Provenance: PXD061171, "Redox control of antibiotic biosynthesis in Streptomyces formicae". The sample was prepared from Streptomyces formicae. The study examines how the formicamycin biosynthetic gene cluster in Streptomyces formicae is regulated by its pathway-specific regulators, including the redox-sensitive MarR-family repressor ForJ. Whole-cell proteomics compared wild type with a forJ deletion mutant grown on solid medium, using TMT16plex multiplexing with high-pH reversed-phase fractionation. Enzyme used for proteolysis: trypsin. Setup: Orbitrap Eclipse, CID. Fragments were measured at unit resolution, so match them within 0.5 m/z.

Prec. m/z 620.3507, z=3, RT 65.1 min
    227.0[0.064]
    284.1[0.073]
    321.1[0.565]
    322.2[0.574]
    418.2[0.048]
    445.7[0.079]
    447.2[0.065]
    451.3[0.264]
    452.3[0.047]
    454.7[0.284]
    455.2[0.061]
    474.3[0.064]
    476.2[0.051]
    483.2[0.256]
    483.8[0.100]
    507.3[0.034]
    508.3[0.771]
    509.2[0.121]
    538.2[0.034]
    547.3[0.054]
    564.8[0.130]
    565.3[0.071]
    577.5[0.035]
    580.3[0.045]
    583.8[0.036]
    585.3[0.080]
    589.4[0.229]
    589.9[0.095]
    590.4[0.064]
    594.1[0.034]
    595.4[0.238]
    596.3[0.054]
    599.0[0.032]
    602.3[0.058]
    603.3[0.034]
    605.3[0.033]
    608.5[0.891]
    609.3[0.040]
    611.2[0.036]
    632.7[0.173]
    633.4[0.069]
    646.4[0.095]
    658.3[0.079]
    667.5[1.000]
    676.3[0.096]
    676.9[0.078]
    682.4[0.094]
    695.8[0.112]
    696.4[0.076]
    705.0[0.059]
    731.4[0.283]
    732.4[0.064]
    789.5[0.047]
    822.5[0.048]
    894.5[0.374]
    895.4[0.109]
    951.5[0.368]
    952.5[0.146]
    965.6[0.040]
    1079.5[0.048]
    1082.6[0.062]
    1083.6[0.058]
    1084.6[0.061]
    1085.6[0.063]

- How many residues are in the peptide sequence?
  12 amino acid residues.

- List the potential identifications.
  (+304.21)-VVEVYGPESSGK(+304.21) [0.99]

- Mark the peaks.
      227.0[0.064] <unassigned>
    284.1[0.073] <unassigned>
    321.1[0.565] <unassigned>
    322.2[0.574] <unassigned>
    418.2[0.048] <unassigned>
    445.7[0.079] <unassigned>
    447.2[0.065] <unassigned>
    451.3[0.264] <y1>
    452.3[0.047] <y1 isotope>
    454.7[0.284] <y6++>
    455.2[0.061] <unassigned>
    474.3[0.064] <unassigned>
    476.2[0.051] <b6++>
    483.2[0.256] <y7++>
    483.8[0.100] <unassigned>
    507.3[0.034] <unassigned>
    508.3[0.771] <y2>
    509.2[0.121] <y2 isotope>
    538.2[0.034] <unassigned>
    547.3[0.054] <unassigned>
    564.8[0.130] <y8++>
    565.3[0.071] <unassigned>
    577.5[0.035] <unassigned>
    580.3[0.045] <unassigned>
    583.8[0.036] <unassigned>
    585.3[0.080] <unassigned>
    589.4[0.229] <b8++>
    589.9[0.095] <unassigned>
    590.4[0.064] <unassigned>
    594.1[0.034] <unassigned>
    595.4[0.238] <y3>
    596.3[0.054] <y3 isotope>
    599.0[0.032] <unassigned>
    602.3[0.058] <unassigned>
    603.3[0.034] <unassigned>
    605.3[0.033] <unassigned>
    608.5[0.891] <unassigned>
    609.3[0.040] <unassigned>
    611.2[0.036] <unassigned>
    632.7[0.173] <b9++>
    633.4[0.069] <unassigned>
    646.4[0.095] <unassigned>
    658.3[0.079] <unassigned>
    667.5[1.000] <b10-H2O++>
    676.3[0.096] <b10++>
    676.9[0.078] <unassigned>
    682.4[0.094] <y4>
    695.8[0.112] <b11-H2O++>
    696.4[0.076] <unassigned>
    705.0[0.059] <b11++>
    731.4[0.283] <b4>
    732.4[0.064] <b4 isotope>
    789.5[0.047] <unassigned>
    822.5[0.048] <unassigned>
    894.5[0.374] <b5>
    895.4[0.109] <b5 isotope>
    951.5[0.368] <b6>
    952.5[0.146] <b6 isotope>
    965.6[0.040] <y7>
    1079.5[0.048] <unassigned>
    1082.6[0.062] <unassigned>
    1083.6[0.058] <unassigned>
    1084.6[0.061] <unassigned>
    1085.6[0.063] <unassigned>

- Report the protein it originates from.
  Protein RecA (recA, A0ABY3WGF8), residues 61 to 72.